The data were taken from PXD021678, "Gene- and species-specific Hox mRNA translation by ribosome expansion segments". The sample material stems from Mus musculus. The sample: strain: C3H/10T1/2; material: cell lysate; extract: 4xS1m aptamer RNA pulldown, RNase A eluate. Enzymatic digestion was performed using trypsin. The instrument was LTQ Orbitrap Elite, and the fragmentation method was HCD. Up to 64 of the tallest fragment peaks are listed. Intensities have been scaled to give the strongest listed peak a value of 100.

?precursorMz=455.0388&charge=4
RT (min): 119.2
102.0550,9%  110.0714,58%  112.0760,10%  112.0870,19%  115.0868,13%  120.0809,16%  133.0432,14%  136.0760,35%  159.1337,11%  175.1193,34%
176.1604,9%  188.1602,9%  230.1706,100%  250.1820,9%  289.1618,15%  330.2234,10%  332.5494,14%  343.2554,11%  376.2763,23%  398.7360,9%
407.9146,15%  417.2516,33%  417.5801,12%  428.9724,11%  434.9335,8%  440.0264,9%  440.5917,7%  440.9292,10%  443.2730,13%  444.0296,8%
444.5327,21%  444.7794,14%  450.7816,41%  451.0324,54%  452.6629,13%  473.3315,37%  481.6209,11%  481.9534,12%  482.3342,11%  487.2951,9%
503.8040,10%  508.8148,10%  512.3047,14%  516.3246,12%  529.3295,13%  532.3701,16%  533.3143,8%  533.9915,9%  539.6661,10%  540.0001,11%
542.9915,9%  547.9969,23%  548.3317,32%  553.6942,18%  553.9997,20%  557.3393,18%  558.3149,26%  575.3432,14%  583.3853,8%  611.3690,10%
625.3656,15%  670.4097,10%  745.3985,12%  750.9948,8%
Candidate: [+229.1629]-IRTSPTFRRPK[+229.1629], 99%
Modified residues: a TMT 6/10/11-plex tag on the N-terminus and a TMT 6/10/11-plex tag on K11
Elemental formula: C76[13C]8H143N23[15N]2O19
Mass error: +3.3 ppm
Bond coverage: 5 of 10
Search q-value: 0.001
Source protein: Large ribosomal subunit protein uL23 (Rpl23a, P62751)
Organism: Mus musculus
Precursor neutral mass: 1816.126 Da
Stretches of unproven order: T3-T6, F7-R9
Peak assignments: 112.09 immonium R-NH3 | 120.08 immonium F | 230.17 intact tag | 250.18 b(2)²⁺ | 343.26 b(1) | 376.28 y(1) | 443.27 b(6)²⁺ | 450.78 precursor-NH3⁴⁺ | 451.03 precursor-NH3⁴⁺ iso1 | 473.33 y(2) | 482.33 b(2)-NH3 | 508.81 y(6)-NH3²⁺ | 557.34 y(7)-NH3²⁺ | 670.41 b(4)-NH3